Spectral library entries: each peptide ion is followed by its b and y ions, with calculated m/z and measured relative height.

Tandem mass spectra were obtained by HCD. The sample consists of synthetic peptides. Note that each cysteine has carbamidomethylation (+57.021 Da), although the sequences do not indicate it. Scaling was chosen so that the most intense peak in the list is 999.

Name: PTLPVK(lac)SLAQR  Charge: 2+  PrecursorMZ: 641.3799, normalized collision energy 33
175.119 57 y1
199.108 213 b2
303.178 15 y2
312.192 33 b3
374.215 31 y3
387.727 5 y6^2+
409.245 4 b4
437.261 11 y7^2+
485.788 240 y8^2+
487.299 24 y4
490.295 3 b9^2+
508.313 5 b5
542.330 60 y9^2+
574.331 120 y5
774.447 139 y6
873.515 79 y7
970.568 999 y8
1083.652 132 y9
1184.700 81 y10

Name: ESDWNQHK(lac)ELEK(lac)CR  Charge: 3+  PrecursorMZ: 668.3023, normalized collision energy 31
175.119 999 y1
217.082 502 b2
332.109 190 b3
449.178 17 b7^2+
518.188 25 b4
613.757 73 b9^2+
664.308 97 y4
760.290 15 b6
1226.507 91 b9
1339.591 91 b10
1468.634 90 b11

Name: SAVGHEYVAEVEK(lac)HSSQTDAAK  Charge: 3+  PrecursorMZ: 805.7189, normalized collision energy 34
147.113 999 y1
218.150 627 y2
258.145 258 b3
289.187 680 y3
315.166 217 b4
581.268 322 b6
686.839 339 y12^2+
720.352 260 y7
744.331 376 b7
807.384 964 y8
843.400 286 b8
944.443 475 y9
982.466 313 y17^2+
1043.479 541 b10
1471.706 255 b13

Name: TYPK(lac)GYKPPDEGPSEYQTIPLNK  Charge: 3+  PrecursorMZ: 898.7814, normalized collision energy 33
147.113 76 y1
261.156 280 y2
265.118 81 b2
374.240 58 y3
471.293 999 y4
562.287 8 b4
584.377 56 y5
645.340 8 y11^2+
685.424 55 y6
795.378 28 b14^2+
795.886 14 y14^2+
813.483 34 y7
859.899 22 b15^2+
892.939 87 y16^2+
976.546 50 y8
1067.029 44 y19^2+
1105.589 19 y9
1167.087 24 y20^2+
1192.621 18 y10
1215.613 30 y21^2+
1274.616 18 b22^2+
1289.674 17 y11
1346.695 31 y12
1475.738 23 y13
1687.817 17 y15
1784.870 58 y16

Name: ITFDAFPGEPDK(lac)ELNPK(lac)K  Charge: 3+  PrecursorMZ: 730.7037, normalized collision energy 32
147.113 385 y1
215.139 398 b2
347.229 151 y2
362.207 19 b3
444.282 999 y3
477.234 65 b4
500.787 50 y7^2+
548.271 174 b5
558.325 309 y4
606.827 878 y9^2+
671.409 218 y5
695.340 111 b6
748.386 336 y12^2+
760.351 31 b13^2+
800.451 277 y6
821.920 56 y13^2+
857.438 7 y14^2+
978.457 53 b9
988.486 27 y16^2+
1000.567 103 y7
1115.594 53 y8
1212.647 314 y9
1341.690 27 y10
1398.711 52 y11
1495.764 11 y12

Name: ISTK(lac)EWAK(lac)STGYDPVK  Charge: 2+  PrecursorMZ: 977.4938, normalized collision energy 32
147.113 950 y1
201.123 381 b2
302.171 599 b3
343.234 993 y3
458.261 884 y4
502.287 105 b4
588.301 102 b9^2+
621.324 97 y5
631.330 235 b5
779.393 457 y7
806.380 47 b13^2+
817.409 28 b6
826.912 58 y13^2+
866.425 942 y8
888.446 76 b7
1066.542 632 y9
1088.562 97 b8
1137.579 571 y10
1323.658 999 y11
1452.701 348 y12
1496.727 47 b12
1652.817 36 y13
1753.864 87 y14

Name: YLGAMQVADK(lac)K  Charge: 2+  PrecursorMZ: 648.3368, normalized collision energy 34
147.113 999 y1
277.155 450 b2
334.176 165 b3
347.229 280 y2
405.213 66 b4
462.256 88 y3
533.293 211 y4
575.284 309 b10^2+
632.361 155 y5
760.420 102 y6
891.460 146 y7
962.498 78 y8
1019.519 515 y9

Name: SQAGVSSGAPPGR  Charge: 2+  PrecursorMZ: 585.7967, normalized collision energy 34
175.119 50 y1
216.098 460 b2
232.140 11 y2
287.135 141 b3
329.193 58 y3
344.156 126 b4
364.688 4 y8^2+
426.246 463 y4
443.225 51 b5
478.251 5 y11^2+
497.283 59 y5
530.257 31 b6
554.305 223 y6
617.289 4 b7
641.337 283 y7
674.310 7 b8
728.369 999 y8
745.348 11 b9
827.437 128 y9
884.458 450 y10
955.496 655 y11

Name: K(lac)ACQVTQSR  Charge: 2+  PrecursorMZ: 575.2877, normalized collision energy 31
175.119 326 y1
262.151 295 y2
272.160 762 b2
295.666 7 y5^2+
359.696 10 y6^2+
390.210 256 y3
444.716 11 b7^2+
475.230 3 y8^2+
491.257 999 y4
590.326 632 y5
718.384 576 y6
949.452 1 y8

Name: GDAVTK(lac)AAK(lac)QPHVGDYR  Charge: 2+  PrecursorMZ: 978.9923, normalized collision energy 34
173.056 28 b2
175.119 132 y1
244.093 294 b3
338.182 898 y2
343.161 105 b4
444.209 95 b5
510.231 238 y4
609.299 136 y5
715.362 71 b7
746.358 95 y6
786.399 74 b8
807.915 31 y13^2+
843.411 999 y7
971.469 235 y8
986.515 34 b9
1171.585 327 y9
1242.623 482 y10
1313.660 561 y11
1513.776 152 y12
1614.823 238 y13
1619.802 30 b15